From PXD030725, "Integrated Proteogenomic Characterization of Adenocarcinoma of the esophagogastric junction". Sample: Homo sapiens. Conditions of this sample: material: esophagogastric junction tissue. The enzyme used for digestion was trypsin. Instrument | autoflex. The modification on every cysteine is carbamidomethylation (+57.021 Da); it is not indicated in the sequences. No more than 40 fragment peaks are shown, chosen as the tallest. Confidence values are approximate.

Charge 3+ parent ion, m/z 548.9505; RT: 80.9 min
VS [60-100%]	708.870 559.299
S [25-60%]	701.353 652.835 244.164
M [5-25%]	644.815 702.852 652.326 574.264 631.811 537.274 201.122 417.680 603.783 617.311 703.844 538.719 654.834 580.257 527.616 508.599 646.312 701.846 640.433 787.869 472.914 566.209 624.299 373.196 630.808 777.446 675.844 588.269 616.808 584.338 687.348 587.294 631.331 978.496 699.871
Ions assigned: 244.16 y2+ +PK; 640.43 y6+; 559.30 y10++; 616.81 y11++ +D; 652.33 y12++ +A; 708.87 y13++ +L; 472.91 y13+++; 201.12 a2+
Shortlist:
* DLLADPQDVGLLLPK + a calcium ion in place of two protons (+37.947 Da) (site open) (prob. 40%)